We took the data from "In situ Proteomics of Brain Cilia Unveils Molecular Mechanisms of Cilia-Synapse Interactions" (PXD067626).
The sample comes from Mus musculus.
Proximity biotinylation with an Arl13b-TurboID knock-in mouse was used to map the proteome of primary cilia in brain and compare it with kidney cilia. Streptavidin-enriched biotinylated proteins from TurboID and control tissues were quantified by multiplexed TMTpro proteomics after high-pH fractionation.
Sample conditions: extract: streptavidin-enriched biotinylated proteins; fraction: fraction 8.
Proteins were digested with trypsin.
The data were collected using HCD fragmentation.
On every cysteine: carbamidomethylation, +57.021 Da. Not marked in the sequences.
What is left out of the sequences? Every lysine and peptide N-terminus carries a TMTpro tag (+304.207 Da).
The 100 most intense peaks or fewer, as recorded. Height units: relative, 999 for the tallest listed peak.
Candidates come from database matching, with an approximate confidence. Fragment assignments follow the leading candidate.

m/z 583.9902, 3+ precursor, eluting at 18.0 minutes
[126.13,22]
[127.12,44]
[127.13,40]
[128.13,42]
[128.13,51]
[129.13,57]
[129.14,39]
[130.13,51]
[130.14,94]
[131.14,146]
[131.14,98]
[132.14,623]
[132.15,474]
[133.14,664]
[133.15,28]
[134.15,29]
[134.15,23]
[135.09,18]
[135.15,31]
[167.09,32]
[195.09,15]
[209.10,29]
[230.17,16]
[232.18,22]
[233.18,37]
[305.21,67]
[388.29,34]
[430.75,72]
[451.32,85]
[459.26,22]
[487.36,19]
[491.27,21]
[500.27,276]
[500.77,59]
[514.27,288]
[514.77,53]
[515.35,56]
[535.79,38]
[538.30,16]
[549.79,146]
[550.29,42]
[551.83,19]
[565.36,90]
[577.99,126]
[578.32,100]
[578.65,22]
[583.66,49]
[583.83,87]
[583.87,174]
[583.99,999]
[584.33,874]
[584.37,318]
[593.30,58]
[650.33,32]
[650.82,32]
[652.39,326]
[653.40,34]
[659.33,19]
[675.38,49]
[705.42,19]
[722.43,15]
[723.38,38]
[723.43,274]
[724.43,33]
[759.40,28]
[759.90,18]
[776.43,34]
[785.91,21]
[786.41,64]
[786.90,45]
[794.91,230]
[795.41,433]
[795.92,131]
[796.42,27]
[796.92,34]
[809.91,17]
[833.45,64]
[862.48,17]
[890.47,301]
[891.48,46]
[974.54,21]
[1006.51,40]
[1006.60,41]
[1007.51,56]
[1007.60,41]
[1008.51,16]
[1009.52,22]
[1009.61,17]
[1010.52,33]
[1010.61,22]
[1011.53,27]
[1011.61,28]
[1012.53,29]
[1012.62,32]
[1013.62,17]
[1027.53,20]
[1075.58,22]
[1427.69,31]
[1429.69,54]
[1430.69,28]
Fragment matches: 451.32 (y1 +K), 565.36 (y2 +N), 652.39 (y3 +S), 723.43 (y4 +A), 430.75 (y5 2+ +H), 459.26 (y6 2+ +G), 974.54 (y7 +G), 1075.58 (y8 +T), 538.30 (y8 2+), 515.35 (b2 +PL), 675.38 (b3 +C), 776.43 (b4 +T), 833.45 (b5 +G), 890.47 (b6 +G), 1027.53 (b7 +H), 514.27 (b7 2+), 549.79 (b8 2+ +A), 593.30 (b9 2+ +S), 650.33 (b10 2+ +N), 705.42 (y4-H2O), 1009.52 (b7-H2O), 487.36 (a2), 862.48 (a6), 577.99 (precursor-H2O 3+), 583.99 (precursor 3+), 167.09 (int. GH-CO), 195.09 (int. GH), 209.10 (int. HA), 305.21 (whole tag), 126.13 (reporter), 127.12 (reporter), 127.13 (reporter), 128.13 (reporter), 128.13 (reporter), 129.13 (reporter), 129.14 (reporter), 130.13 (reporter), 130.14 (reporter), 131.14 (reporter), 131.14 (reporter), 132.14 (reporter), 132.15 (reporter), 133.14 (reporter), 133.15 (reporter), 134.15 (reporter), 134.15 (reporter), 135.15 (reporter), 514.77 (b7 2+ 13C), 550.29 (b8 2+ 13C), 578.32 (precursor-H2O 3+ 13C), 578.65 (precursor-H2O 3+ 13C2), 584.33 (precursor 3+ 13C), 653.40 (y3 13C), 724.43 (y4 13C), 891.48 (b6 13C)
Best candidate: PLCTGGHASNK [99%]
Modified residues: only the fixed ones
Chemical formula: C62[13C]14H126N18[15N]4O22S
Matched intensity: 71%
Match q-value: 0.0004
Protein: Ryanodine receptor 2 (Ryr2, E9Q401)
Location: 2988-2998
Residues whose order the peaks leave open: P1-L2